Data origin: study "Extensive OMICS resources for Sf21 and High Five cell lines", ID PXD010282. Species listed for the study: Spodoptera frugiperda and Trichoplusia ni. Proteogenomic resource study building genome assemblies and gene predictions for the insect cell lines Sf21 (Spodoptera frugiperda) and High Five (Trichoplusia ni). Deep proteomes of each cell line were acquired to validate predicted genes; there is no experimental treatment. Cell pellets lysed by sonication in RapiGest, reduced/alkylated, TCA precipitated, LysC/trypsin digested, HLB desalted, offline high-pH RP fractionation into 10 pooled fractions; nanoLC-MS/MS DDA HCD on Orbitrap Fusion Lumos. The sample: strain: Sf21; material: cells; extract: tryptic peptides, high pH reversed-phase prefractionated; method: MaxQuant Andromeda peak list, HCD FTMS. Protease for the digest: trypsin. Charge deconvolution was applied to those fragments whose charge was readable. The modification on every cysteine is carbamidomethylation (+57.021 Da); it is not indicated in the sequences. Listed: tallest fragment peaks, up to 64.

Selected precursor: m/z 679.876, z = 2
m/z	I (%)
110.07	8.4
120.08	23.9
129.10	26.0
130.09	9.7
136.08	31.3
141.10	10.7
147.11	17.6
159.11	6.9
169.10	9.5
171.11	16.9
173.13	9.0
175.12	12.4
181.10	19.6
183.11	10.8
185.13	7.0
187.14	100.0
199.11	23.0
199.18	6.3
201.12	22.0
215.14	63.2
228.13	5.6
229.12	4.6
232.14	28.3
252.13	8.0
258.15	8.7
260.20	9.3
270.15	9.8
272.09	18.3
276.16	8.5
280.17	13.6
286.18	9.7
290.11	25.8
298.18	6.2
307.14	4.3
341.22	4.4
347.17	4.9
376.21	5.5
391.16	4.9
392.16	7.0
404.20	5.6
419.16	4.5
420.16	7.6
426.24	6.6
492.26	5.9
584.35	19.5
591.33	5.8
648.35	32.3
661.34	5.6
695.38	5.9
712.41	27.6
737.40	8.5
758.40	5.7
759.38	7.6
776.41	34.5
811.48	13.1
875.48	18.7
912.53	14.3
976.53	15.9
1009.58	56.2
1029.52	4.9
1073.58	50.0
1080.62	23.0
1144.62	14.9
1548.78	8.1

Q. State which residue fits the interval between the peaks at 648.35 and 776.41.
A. Measured gap 128.06 versus residue mass 128.06: a match to glutamine (Q).

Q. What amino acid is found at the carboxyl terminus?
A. Arginine [R].

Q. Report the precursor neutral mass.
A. Evaluating 2 × (m/z − 1.00728) gives 1357.737 Da.

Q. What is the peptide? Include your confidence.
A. TIAPTVQGVM[Oxidation]IGR, probability 99%

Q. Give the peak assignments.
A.
y1: 175.12
a2: 187.14
b2: 215.14
y2: 232.14
APT-18 internal: 252.13
APT internal: 270.15
PTV-18 internal: 280.17
b3: 286.18
PTV internal: 298.18
PTVQ internal: 426.24
y4: 492.26
y6-64: 584.35
y5: 591.33
y6: 648.35
y7-64: 712.41
y7-17: 759.38
y7: 776.41
y8-64: 811.48
y8: 875.48
y9-64: 912.53
y9: 976.53
y10-64: 1009.58
y10: 1073.58
y11-64: 1080.62
y11: 1144.62